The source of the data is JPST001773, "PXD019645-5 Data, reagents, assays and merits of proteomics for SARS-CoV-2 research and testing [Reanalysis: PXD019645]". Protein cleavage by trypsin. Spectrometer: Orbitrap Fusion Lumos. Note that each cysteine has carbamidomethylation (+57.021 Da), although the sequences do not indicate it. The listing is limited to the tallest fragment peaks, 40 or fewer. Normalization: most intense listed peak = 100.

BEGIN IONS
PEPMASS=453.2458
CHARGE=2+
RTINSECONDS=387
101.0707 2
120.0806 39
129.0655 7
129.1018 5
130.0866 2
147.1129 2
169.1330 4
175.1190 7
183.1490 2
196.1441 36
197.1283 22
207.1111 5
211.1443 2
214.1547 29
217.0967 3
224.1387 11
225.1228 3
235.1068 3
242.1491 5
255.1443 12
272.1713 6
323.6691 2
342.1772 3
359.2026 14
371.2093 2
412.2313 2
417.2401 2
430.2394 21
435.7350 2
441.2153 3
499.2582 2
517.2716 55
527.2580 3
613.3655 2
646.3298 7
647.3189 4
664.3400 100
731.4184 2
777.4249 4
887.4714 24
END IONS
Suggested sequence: QIFSASPR (secure, 99%)
Molecular formula: C40H64N12O12; Calculated mass: 904.4767 Da; Precursor error: +0.4 ppm; Cleavages seen: 7 of 7; Precursor neutral mass: 904.477 Da; Order not shown by the fragments: none
Annotation:
175.1190  y1
272.1713  y2
359.2026  y3
430.2394  y4
517.2716  y5
664.3400  y6
777.4249  y7
242.1491  b2
255.1443  y2-NH3
342.1772  y3-NH3
412.2313  y4-H2O
207.1111  y4-NH3(2+)
499.2582  y5-H2O
646.3298  y6-H2O
647.3189  y6-NH3
323.6691  y6-H2O(2+)
224.1387  b2-H2O
225.1228  b2-NH3
371.2093  b3-H2O
101.0707  a1
214.1547  a2
217.0967  int FS-H2O
235.1068  int FS
120.0806  imm F